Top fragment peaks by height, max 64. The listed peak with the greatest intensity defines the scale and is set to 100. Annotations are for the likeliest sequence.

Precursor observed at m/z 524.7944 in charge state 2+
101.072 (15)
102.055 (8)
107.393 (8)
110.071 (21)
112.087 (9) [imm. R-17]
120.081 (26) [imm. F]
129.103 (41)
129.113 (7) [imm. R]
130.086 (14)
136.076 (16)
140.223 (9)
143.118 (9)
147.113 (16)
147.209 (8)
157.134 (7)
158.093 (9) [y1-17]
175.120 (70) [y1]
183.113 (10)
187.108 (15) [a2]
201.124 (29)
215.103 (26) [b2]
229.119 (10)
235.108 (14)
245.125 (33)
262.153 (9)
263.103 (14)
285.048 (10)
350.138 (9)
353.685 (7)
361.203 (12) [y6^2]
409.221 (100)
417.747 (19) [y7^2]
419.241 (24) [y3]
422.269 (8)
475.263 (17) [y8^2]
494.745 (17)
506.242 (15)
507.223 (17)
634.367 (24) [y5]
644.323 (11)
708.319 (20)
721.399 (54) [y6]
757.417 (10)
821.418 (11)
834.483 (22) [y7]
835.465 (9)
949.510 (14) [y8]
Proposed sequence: VDLSSKPFR (confidence 99%)
Chemical formula: C47H77N13O14 | Calculated mass: 1047.5713 Da | Precursor error: +2.8 ppm | Explained intensity: 39% | Bond coverage: 6 of 8 | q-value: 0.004

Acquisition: organism=Saccharomyces cerevisiae. Conditions of this sample: material: mitochondria; genotype: wild type; method: Orbitrap Exploris 480, DDA positive mode. Protease for the digest: trypsin. Which fragmentation method? HCD.